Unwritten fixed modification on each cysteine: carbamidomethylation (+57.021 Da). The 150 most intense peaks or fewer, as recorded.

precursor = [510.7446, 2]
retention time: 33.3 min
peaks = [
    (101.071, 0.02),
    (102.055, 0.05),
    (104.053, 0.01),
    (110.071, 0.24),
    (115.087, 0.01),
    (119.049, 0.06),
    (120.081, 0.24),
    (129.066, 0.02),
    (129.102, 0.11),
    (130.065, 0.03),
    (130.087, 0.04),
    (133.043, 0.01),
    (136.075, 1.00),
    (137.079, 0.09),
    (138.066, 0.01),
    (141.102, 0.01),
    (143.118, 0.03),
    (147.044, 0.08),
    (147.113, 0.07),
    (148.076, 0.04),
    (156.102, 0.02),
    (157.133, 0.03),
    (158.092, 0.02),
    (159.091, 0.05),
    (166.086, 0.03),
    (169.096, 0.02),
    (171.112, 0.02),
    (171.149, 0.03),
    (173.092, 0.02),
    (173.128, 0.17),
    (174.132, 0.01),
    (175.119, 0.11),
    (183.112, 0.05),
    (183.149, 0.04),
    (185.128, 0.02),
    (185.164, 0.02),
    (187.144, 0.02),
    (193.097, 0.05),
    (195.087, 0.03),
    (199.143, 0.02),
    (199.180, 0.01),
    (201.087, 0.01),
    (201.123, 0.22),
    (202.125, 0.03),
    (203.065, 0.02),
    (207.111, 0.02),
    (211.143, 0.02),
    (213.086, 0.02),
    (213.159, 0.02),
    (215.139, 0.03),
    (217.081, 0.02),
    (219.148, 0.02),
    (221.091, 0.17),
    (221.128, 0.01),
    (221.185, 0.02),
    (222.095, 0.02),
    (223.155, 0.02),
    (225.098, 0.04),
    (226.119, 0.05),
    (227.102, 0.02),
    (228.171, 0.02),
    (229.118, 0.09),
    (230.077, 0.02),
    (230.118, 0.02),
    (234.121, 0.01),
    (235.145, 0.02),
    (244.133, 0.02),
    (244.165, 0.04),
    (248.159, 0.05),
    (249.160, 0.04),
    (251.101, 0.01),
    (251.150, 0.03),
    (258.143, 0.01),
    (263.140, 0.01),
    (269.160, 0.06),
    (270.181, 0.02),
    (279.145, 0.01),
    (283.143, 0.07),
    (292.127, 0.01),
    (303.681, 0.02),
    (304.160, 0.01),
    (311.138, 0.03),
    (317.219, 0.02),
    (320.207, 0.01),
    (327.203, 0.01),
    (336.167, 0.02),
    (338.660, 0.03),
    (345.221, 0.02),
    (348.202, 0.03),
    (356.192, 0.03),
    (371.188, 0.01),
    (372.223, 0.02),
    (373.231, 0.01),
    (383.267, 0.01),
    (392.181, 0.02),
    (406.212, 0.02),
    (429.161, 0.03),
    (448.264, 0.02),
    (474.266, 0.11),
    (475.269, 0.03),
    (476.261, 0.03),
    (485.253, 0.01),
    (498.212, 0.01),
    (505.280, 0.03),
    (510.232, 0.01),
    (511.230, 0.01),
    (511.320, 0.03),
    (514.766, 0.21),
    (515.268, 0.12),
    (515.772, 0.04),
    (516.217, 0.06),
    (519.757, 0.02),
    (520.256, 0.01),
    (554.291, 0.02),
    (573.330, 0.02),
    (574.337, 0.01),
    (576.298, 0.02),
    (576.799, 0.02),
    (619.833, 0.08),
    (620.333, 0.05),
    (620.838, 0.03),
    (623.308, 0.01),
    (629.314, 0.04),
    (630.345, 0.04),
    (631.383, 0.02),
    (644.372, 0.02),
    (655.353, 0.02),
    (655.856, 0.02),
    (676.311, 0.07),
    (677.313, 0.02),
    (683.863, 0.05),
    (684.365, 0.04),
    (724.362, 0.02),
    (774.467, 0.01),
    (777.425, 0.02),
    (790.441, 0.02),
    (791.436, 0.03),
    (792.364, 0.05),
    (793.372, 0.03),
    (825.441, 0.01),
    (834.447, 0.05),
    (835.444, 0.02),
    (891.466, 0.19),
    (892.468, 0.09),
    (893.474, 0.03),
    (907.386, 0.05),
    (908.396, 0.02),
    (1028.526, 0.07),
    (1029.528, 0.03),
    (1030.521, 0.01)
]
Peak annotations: y(2) = 269.160; y(3) = 356.192; y(4) = 516.217; y(5) = 629.314; y(6) = 792.364; y(7) = 907.386; b(2) = 229.118; b(3) = 392.181; y(2)-H2O = 251.150; y(4)-H2O = 498.212; a(2) = 201.123; imm H = 110.071; imm C(cam) = 133.043; imm Y = 136.075; imm Y+i = 137.079; a(2)+i = 202.125; y(6)+i = 793.372; y(7)+i = 908.396
Sequence: IDYLCSHL [0.85]
Mods: only the fixed ones | Elemental formula: C45H69N11O14S | Calculated monoisotopic mass: 1019.4746 Da | Error: +0.0 ppm | Intensity explained: 31% | Bonds covered: 6 of 7 | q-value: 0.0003 | Precursor neutral mass: 1019.475 Da | Specificity: one end was not made by the enzyme | Stretches of unproven order: H7-L8

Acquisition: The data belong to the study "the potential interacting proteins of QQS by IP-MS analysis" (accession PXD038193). The sample analysed here came from Arabidopsis thaliana. The study looks for proteins that interact with QQS in Arabidopsis anthers at flower stages 12-15. Anthers from plants overexpressing tagged QQS (35S:QQS-Flag or 35S:QQS-GFP) and from wild type were immunoprecipitated with anti-FLAG or anti-GFP and analysed by MS. Wild type serves as the background control for each tag. Recorded for this sample: material: anthers; time: flower stage 12-15; genotype: wild type; extract: anti-FLAG immunoprecipitation. Enzyme used for proteolysis: trypsin. Instrument: LTQ; fragmentation: HCD.